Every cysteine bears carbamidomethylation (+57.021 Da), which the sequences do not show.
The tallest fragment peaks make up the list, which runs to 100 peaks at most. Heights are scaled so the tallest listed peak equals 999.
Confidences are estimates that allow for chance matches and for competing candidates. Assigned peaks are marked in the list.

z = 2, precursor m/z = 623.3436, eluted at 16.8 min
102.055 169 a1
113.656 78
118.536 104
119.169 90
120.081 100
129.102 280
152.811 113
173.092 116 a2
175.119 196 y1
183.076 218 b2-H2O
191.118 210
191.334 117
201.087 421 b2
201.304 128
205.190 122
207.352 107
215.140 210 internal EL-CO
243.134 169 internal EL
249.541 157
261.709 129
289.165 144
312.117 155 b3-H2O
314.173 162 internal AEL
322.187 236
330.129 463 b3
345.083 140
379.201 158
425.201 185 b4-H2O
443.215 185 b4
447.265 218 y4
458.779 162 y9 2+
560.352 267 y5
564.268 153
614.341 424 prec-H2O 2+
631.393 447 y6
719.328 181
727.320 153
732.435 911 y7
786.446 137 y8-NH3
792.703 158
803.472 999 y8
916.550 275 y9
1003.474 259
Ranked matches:
1. EAELATALSGKR (firm)
PTMs: none
Formula: C52H92N16O19
Calculated monoisotopic mass: 1244.6725 Da
Precursor mass error: +0.1 ppm
Backbone bonds with an ion: 8 of 11
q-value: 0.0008
Taxon: Xenopus laevis
Precursor neutral mass: 1244.673 Da
Order not fixed by the main ion series: E1-A2, S9-K11

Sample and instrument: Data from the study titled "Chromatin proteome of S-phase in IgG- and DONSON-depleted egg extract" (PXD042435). The sample analysed here came from Xenopus laevis. Sample conditions: material: egg extract replicating chromatin; fraction: band 07. Protease for the digest: trypsin. Recorded on Orbitrap Fusion Lumos.